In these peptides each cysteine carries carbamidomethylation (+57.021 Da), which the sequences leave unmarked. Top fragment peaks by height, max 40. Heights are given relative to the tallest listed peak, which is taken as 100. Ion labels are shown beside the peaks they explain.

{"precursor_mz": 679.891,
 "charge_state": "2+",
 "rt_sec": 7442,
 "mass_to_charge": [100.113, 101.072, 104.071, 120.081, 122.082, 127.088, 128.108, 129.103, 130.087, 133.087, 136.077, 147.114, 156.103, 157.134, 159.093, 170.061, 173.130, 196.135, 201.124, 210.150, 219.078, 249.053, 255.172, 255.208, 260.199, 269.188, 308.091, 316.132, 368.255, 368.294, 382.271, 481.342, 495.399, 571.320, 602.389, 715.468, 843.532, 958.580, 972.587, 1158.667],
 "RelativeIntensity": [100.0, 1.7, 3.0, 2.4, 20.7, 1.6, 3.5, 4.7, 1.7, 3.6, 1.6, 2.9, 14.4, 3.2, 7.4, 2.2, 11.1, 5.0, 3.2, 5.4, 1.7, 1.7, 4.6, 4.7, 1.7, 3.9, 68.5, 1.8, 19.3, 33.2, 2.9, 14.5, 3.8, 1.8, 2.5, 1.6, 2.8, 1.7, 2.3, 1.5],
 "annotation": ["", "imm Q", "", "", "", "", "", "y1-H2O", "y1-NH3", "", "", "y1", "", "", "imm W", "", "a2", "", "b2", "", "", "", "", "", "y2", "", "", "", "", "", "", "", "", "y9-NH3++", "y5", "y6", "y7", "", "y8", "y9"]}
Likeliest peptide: TVWEQLTQLLK (strong)
Theoretical neutral mass: 1357.7606 Da
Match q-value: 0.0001
Observed mass: 1357.767 Da

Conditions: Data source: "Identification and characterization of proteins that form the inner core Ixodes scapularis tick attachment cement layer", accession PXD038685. Species listed for the study: Ixodes scapularis and Oryctolagus cuniculus. Conditions of this sample: extract: urea protein extract, trypsin digest. The digesting enzyme was trypsin. The instrument used was Q Exactive HF.